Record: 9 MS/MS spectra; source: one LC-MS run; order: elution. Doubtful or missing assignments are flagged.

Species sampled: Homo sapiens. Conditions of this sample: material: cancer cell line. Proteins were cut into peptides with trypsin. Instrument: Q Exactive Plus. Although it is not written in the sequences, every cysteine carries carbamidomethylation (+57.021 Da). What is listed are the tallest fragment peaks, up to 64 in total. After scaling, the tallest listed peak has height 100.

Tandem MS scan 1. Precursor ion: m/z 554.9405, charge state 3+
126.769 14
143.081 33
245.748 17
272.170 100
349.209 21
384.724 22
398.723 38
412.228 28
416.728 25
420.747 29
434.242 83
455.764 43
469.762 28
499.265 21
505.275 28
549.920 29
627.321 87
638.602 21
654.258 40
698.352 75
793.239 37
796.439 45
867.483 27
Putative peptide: GSGKRPAAAAAAGSAS[+79.9663]PR
Certainty: 90%
Fragment matches:
126.769 14 ?
143.081 33 int AA
245.748 17 ?
272.170 100 y2
349.209 21 ?
384.724 22 ?
398.723 38 b9 2+
412.228 28 y4-H3PO4
416.728 25 ?
420.747 29 ?
434.242 83 b10 2+
455.764 43 ?
469.762 28 b11 2+
499.265 21 y5-H3PO4
505.275 28 b12 2+
549.920 29 ?
627.321 87 y7-H3PO4
638.602 21 ?
654.258 40 y6
698.352 75 y8-H3PO4
793.239 37 ?
796.439 45 b9
867.483 27 b10

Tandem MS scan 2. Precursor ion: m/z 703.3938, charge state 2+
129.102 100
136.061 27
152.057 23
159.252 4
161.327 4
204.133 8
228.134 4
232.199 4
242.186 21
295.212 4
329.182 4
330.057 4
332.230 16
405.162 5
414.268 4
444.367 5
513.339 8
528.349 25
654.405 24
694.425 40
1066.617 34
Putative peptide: LKATVTPS[+79.9663]PVKGK
Certainty: 98%
Fragment matches:
129.102 100 y1-H2O
136.061 27 ?
152.057 23 ?
159.252 4 ?
161.327 4 ?
204.133 8 y2
228.134 4 ?
232.199 4 ?
242.186 21 b2
295.212 4 b3-H2O
329.182 4 ?
330.057 4 ?
332.230 16 y3
405.162 5 ?
414.268 4 b4
444.367 5 ?
513.339 8 b5
528.349 25 y5
654.405 24 p-H3PO4 2+
694.425 40 ?
1066.617 34 y11-H3PO4

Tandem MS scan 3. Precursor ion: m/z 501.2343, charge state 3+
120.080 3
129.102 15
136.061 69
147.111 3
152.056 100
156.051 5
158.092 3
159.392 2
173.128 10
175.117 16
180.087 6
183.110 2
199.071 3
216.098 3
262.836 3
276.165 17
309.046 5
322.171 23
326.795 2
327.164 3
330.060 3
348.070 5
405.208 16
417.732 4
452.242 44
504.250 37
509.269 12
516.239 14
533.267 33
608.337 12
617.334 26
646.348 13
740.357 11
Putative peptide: TKDSGS[+79.9663]ISLQETR
Certainty: 45%
Alternative assignments: TKDSGSIS[+79.9663]LQETR [25%]; TKDS[+79.9663]GSISLQETR [10%]; T[+79.9663]KDSGSISLQETR [10%]
Fragment matches (top candidate):
120.080 3 ?
129.102 15 ?
136.061 69 ?
147.111 3 ?
152.056 100 ?
156.051 5 ?
158.092 3 y1-NH3
159.392 2 ?
173.128 10 ?
175.117 16 y1
180.087 6 ?
183.110 2 ?
199.071 3 ?
216.098 3 ?
262.836 3 ?
276.165 17 y2
309.046 5 ?
322.171 23 ?
326.795 2 ?
327.164 3 b3-H2O
330.060 3 ?
348.070 5 ?
405.208 16 y3
417.732 4 ?
452.242 44 ?
504.250 37 ?
509.269 12 ?
516.239 14 y4-NH3
533.267 33 y4
608.337 12 ?
617.334 26 ?
646.348 13 y5
740.357 11 ?

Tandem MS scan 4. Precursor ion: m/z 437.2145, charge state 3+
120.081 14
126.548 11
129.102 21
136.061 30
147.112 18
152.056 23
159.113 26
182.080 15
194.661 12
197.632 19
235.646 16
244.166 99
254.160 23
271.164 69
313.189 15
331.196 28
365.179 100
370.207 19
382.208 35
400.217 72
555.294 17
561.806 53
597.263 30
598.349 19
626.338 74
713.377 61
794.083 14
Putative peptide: APRPFGSVSS[+79.9663]PK
Certainty: 55%
Alternative assignments: APRPFGSVS[+79.9663]SPK [45%]
Fragment matches (top candidate):
120.081 14 Imm-F
126.548 11 ?
129.102 21 y1-H2O
136.061 30 ?
147.112 18 y1
152.056 23 ?
159.113 26 ?
182.080 15 ?
194.661 12 ?
197.632 19 ?
235.646 16 ?
244.166 99 y2
254.160 23 int PR
271.164 69 ?
313.189 15 y3-H3PO4
331.196 28 ?
365.179 100 ?
370.207 19 ?
382.208 35 ?
400.217 72 y4-H3PO4
555.294 17 ?
561.806 53 ?
597.263 30 y5
598.349 19 a6
626.338 74 b6
713.377 61 b7
794.083 14 ?

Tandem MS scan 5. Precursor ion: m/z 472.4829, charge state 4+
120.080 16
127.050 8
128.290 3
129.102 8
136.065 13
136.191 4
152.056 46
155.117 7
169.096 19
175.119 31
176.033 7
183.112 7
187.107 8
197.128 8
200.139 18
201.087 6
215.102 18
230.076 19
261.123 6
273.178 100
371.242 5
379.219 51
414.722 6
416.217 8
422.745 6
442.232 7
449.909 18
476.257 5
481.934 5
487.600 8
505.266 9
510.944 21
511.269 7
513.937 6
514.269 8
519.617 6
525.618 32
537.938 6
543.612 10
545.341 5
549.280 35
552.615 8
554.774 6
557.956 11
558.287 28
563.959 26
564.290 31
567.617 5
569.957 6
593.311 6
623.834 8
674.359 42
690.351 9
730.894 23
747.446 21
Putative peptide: VDNLTYRTS[+79.9663]PDTLRR
Certainty: 85%
Alternative assignments: VDNLTYRT[+79.9663]SPDTLRR [10%]
Fragment matches (top candidate):
120.080 16 ?
127.050 8 ?
128.290 3 ?
129.102 8 ?
136.065 13 ?
136.191 4 ?
152.056 46 ?
155.117 7 ?
169.096 19 ?
175.119 31 y1
176.033 7 ?
183.112 7 ?
187.107 8 a2
197.128 8 ?
200.139 18 ?
201.087 6 ?
215.102 18 b2
230.076 19 ?
261.123 6 ?
273.178 100 y4 2+
371.242 5 int TLR
379.219 51 y6 2+
414.722 6 ?
416.217 8 ?
422.745 6 ?
442.232 7 b4
449.909 18 ?
476.257 5 ?
481.934 5 ?
487.600 8 ?
505.266 9 ?
510.944 21 ?
511.269 7 ?
513.937 6 ?
514.269 8 ?
519.617 6 ?
525.618 32 ?
537.938 6 ?
543.612 10 ?
545.341 5 ?
549.280 35 ?
552.615 8 ?
554.774 6 ?
557.956 11 ?
558.287 28 ?
563.959 26 ?
564.290 31 ?
567.617 5 ?
569.957 6 ?
593.311 6 ?
623.834 8 y10-H3PO4 2+
674.359 42 y11-H3PO4 2+
690.351 9 ?
730.894 23 y12-H3PO4 2+
747.446 21 ?

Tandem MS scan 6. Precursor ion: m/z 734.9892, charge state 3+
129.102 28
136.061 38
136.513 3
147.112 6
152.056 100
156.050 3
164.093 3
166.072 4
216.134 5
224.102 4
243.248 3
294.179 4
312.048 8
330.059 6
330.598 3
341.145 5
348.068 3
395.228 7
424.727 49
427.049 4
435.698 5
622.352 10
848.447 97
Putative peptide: SKSQDADS[+79.9663]PGSSGAPENLTFK
Certainty: 60%
Alternative assignments: SKSQDADSPGSS[+79.9663]GAPENLTFK [10%]; SKSQDADSPGS[+79.9663]SGAPENLTFK [10%]; SKS[+79.9663]QDADSPGSSGAPENLTFK [5%]
Fragment matches (top candidate):
129.102 28 y1-H2O
136.061 38 ?
136.513 3 ?
147.112 6 y1
152.056 100 ?
156.050 3 ?
164.093 3 ?
166.072 4 ?
216.134 5 b2
224.102 4 ?
243.248 3 ?
294.179 4 y2
312.048 8 ?
330.059 6 ?
330.598 3 ?
341.145 5 int PEN
348.068 3 ?
395.228 7 y3
424.727 49 y7 2+
427.049 4 ?
435.698 5 ?
622.352 10 y5
848.447 97 y7

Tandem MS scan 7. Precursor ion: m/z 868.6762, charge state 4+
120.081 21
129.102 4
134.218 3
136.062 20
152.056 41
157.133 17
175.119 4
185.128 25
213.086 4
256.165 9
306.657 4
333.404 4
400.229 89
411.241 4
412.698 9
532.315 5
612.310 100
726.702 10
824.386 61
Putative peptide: LAAAEETAVS[+79.9663]PRKS[+79.9663]PRPAGPQLFLPDPDPQR
Certainty: 45%
Alternative assignments: LAAAEET[+79.9663]AVS[+79.9663]PRKSPRPAGPQLFLPDPDPQR [10%]; LAAAEET[+79.9663]AVSPRKS[+79.9663]PRPAGPQLFLPDPDPQR [5%]
Fragment matches (top candidate):
120.081 21 Imm-F
129.102 4 ?
134.218 3 ?
136.062 20 ?
152.056 41 ?
157.133 17 a2
175.119 4 y1
185.128 25 b2
213.086 4 int PD
256.165 9 b3
306.657 4 y5 2+
333.404 4 ?
400.229 89 y3
411.241 4 ?
412.698 9 y7 2+
532.315 5 ?
612.310 100 y5
726.702 10 ?
824.386 61 y7

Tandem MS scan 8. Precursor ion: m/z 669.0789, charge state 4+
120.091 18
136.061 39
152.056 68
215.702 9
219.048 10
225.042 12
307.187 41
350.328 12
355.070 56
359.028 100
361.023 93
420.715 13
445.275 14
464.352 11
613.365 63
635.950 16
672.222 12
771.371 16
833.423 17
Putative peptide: QKY[+79.9663]LSFTPPEKDGFPSGTPALNAK
Certainty: 20%
Alternative assignments: QKYLSFT[+79.9663]PPEKDGFPSGTPALNAK [15%]; QKYLSFTPPEKDGFPS[+79.9663]GTPALNAK [10%]; QKYLSFTPPEKDGFPSGT[+79.9663]PALNAK [10%]
Fragment matches (top candidate):
120.091 18 ?
136.061 39 ?
152.056 68 ?
215.702 9 ?
219.048 10 ?
225.042 12 ?
307.187 41 y6 2+
350.328 12 ?
355.070 56 ?
359.028 100 ?
361.023 93 ?
420.715 13 ?
445.275 14 y4
464.352 11 ?
613.365 63 y6
635.950 16 ?
672.222 12 ?
771.371 16 ?
833.423 17 ?

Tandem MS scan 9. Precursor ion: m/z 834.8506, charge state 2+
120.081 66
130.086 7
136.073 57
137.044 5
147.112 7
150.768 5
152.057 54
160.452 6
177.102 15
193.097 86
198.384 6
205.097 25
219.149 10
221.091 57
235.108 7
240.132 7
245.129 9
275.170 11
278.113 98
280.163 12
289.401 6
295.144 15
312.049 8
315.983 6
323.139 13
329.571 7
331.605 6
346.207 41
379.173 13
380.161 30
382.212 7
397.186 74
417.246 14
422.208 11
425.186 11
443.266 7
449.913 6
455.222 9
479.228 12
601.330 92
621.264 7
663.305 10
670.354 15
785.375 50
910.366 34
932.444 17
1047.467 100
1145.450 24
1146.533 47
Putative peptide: GYGFVDFDS[+79.9663]PSAAQK
Certainty: 99%
Fragment matches:
120.081 66 Imm-F
130.086 7 y1-NH3
136.073 57 Imm-Y
137.044 5 ?
147.112 7 y1
150.768 5 ?
152.057 54 ?
160.452 6 ?
177.102 15 int GF-CO
193.097 86 a2
198.384 6 ?
205.097 25 int GF
219.149 10 ?
221.091 57 b2
235.108 7 ?
240.132 7 ?
245.129 9 ?
275.170 11 y2
278.113 98 b3
280.163 12 ?
289.401 6 ?
295.144 15 ?
312.049 8 ?
315.983 6 ?
323.139 13 ?
329.571 7 ?
331.605 6 ?
346.207 41 y3
379.173 13 ?
380.161 30 ?
382.212 7 ?
397.186 74 a4
417.246 14 y4
422.208 11 ?
425.186 11 b4
443.266 7 ?
449.913 6 ?
455.222 9 int PSAAQ
479.228 12 ?
601.330 92 y6
621.264 7 b6-H2O
663.305 10 ?
670.354 15 y7-H3PO4
785.375 50 y8-H3PO4
910.366 34 ?
932.444 17 y9-H3PO4
1047.467 100 y10-H3PO4
1145.450 24 y10
1146.533 47 y11-H3PO4